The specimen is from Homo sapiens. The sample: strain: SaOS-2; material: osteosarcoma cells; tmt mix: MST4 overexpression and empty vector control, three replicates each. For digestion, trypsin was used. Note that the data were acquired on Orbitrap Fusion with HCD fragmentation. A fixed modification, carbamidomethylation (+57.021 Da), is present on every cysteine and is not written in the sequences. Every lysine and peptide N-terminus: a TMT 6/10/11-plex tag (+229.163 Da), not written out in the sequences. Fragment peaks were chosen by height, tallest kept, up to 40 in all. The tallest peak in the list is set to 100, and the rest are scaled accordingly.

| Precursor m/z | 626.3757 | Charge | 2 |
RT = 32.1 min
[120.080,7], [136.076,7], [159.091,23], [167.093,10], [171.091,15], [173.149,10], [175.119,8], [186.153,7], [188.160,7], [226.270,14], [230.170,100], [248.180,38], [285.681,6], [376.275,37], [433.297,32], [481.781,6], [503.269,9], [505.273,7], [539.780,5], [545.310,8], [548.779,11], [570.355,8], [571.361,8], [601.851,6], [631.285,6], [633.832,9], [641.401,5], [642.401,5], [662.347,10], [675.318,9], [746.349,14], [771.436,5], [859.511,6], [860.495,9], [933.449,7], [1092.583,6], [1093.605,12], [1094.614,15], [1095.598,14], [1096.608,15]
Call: YGVNGVGK (90%)
Calculated monoisotopic mass: 1250.7389 Da
Error: -1.6 ppm
Matched intensity: 34%
Bonds covered: 3 of 7
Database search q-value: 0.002
Protein: Glia-derived nexin (SERPINE2, P07093)
Organism: Homo sapiens
Neutral mass: 1250.737 Da
Stretches of unproven order: G2-V6
Peak labels: y1 376.28; y2 433.30; y7 859.51; imm Y 136.08; whole tag 230.17